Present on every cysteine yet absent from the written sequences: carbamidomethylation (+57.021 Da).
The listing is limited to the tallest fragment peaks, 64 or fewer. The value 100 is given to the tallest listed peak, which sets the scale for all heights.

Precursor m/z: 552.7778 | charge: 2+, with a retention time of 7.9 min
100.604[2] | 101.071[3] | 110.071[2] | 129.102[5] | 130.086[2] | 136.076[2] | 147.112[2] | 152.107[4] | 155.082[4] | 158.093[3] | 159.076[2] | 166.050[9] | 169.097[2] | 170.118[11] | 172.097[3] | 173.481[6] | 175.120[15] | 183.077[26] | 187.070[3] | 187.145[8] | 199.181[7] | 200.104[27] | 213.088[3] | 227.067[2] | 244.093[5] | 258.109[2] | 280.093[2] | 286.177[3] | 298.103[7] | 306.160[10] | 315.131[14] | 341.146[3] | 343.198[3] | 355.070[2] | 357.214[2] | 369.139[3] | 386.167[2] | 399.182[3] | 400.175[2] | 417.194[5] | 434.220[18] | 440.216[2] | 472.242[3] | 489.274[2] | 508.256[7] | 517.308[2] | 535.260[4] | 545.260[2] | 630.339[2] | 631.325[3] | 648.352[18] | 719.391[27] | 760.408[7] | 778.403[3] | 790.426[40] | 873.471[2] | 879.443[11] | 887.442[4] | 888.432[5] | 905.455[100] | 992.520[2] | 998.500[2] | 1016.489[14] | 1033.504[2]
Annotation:
175.120: y1 +R
306.160: y2 +M
434.220: y3 +Q
648.352: y4 +K(+86.04)
719.391: y5 +A
790.426: y6 +A
905.455: y7 +D
1033.504: y8 +Q
200.104: b2 +AQ
315.131: b3 +D
386.167: b4 +A
158.093: y1-NH3
417.194: y3-NH3
630.339: y4-H2O
631.325: y4-NH3
887.442: y7-H2O
888.432: y7-NH3
1016.489: y8-NH3
508.256: y8-H2O++
183.077: b2-NH3
298.103: b3-NH3
369.139: b4-NH3
159.076: internal-DA-CO
187.070: internal-DA
244.093: internal-QD
258.109: internal-DAA
286.177: internal-AK(+86.04)
343.198: internal-K(+86.04)Q
357.214: internal-AAK(+86.04)
472.242: internal-DAAK(+86.04)
101.071: Imm-Q
Top candidate: AQDAAK(+86.04)QMR (fairly confident)
Precursor mass error: +1.5 ppm; Matched intensity: 75%; Cleavages seen: 8 of 8; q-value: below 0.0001; Source protein: MAP7 domain-containing protein 2 (Map7d2, A2AG50); Location: 561-569; Protein's organism: Mus musculus; Neutral mass: 1103.541 Da

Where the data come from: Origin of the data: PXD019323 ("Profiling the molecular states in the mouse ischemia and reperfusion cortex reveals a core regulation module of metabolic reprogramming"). The sample was sourced from Mus musculus. Protein digestion was performed with trypsin. Acquisition details: instrument Q Exactive Plus, fragmentation HCD.